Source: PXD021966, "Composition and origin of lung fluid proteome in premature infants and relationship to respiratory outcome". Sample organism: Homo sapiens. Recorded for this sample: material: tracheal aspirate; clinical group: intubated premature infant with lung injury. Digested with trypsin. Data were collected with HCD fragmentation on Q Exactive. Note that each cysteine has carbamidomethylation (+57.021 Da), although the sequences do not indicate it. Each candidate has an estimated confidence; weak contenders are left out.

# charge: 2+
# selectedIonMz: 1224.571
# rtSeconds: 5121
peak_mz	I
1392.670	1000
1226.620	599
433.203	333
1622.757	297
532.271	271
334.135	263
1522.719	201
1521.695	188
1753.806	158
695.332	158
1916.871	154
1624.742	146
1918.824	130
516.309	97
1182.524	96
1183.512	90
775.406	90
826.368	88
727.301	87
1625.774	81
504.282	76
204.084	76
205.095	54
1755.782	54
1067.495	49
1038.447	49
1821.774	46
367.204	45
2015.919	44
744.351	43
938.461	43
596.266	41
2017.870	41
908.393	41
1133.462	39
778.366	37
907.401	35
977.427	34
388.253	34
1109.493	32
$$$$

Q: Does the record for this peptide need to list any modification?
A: No, none to report.

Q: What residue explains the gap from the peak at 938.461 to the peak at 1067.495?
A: Subtraction gives 129.034, which matches the residue mass of glutamate (E) (129.043).

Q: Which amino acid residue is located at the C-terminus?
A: Lysine [K].

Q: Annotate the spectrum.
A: 205.095 b2, 334.135 b3, 388.253 y3, 433.203 b4, 516.309 y4, 532.271 b5, 695.332 b6, 775.406 y6, 826.368 b7, 938.461 y7, 1038.447 b9-H2O, 1067.495 y8, 1182.524 y9, 1392.670 y11, 1521.695 y12, 1622.757 y13, 1753.806 y14, 1916.871 y15, 2015.919 y16

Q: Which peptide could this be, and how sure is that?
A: GFEVVYMTEPIDEYCVQQLK
ID confidence: firm, 99%

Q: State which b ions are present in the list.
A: b2, b3, b4, b5, b6 and b7.

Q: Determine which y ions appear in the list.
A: y3, y4, y6, y7, y8, y9, y11, y12, y13, y14, y15 and y16.

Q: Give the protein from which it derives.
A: Heat shock protein HSP 90-beta (HSP90AB1, P08238), residues 507 to 526 (other genes whose proteins hold it: 1).